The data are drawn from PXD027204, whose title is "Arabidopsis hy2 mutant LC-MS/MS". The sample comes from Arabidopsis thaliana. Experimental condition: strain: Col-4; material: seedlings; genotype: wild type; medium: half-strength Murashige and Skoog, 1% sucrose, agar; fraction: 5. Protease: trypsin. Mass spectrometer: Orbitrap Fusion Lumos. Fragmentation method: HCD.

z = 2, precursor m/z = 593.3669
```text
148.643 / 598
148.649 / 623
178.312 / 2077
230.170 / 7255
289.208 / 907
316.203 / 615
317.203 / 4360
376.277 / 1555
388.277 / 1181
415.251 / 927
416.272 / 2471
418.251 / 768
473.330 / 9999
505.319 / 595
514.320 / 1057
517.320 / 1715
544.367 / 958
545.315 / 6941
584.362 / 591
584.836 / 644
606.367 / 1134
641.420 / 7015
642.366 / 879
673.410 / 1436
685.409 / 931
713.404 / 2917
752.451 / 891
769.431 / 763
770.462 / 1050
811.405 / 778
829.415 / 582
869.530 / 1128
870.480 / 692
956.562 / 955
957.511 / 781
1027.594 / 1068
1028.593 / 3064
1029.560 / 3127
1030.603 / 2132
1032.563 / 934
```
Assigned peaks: y1 at 376.277 | y2 at 473.330 | y3 at 544.367 | y4 at 641.420 | y5 at 770.462 | y6 at 869.530 | b1 at 317.203 | b2 at 416.272 | b3 at 545.315 | b4 at 642.366 | b5 at 713.404 | y5-H2O at 752.451 | a1 at 289.208 | a2 at 388.277 | a3 at 517.320 | a5 at 685.409 | parent-H2O++ at 584.362 | whole tag at 230.170
Sequence: [TMT6plex]-SVEPAPK[TMT6plex] [near certain]
Elemental formula: C48[13C]8H94N10[15N]2O15
Theoretical neutral mass: 1184.7171 Da
Precursor mass error: +1.8 ppm
Intensity explained: 68%
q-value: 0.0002